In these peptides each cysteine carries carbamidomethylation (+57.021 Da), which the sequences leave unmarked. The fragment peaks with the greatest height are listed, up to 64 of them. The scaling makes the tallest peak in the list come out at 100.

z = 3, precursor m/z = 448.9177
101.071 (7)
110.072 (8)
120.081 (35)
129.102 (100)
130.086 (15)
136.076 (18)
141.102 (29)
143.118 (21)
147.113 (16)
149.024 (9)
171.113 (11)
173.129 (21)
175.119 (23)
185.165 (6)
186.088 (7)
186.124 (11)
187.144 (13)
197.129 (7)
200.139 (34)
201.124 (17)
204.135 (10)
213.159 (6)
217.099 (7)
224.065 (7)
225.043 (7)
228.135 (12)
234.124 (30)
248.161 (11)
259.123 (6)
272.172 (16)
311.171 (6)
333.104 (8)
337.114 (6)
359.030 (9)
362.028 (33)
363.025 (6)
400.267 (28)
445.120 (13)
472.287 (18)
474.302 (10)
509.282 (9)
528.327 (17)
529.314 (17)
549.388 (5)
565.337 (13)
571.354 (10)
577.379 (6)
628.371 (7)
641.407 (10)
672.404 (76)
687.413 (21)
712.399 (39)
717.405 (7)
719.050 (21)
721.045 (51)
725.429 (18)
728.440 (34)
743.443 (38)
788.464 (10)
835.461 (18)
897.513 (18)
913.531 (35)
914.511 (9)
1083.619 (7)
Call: NFGIGQSIQPKR 99%
Modified residues: none
Monoisotopic mass: 1343.7310 Da
Mass error: +0.2 ppm
Matched intensity: 20%
Bonds covered: 7 of 11
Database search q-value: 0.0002
Stretches of unproven order: N1-F2, G3-I4, G5-Q6, P10-K11
Annotation:
| m/z | ion |
|---|---|
| 101.071 | Imm-Q |
| 120.081 | Imm-F |
| 175.119 | y_1 |
| 234.124 | a_2 |
| 400.267 | y_3 |
| 528.327 | y_4 |
| 641.407 | y_5 |
| 728.440 | y_6 |
| 913.531 | y_8 |
| 1083.619 | y_10 |

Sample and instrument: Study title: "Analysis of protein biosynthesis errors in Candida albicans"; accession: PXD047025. The sample was obtained from Candida albicans. Sample conditions: strain: T0; genotype: wild type; material: cells; medium: YPD; time: exponential phase (OD 1.0-1.5). The sample was digested using trypsin. MS instrument: Q Exactive.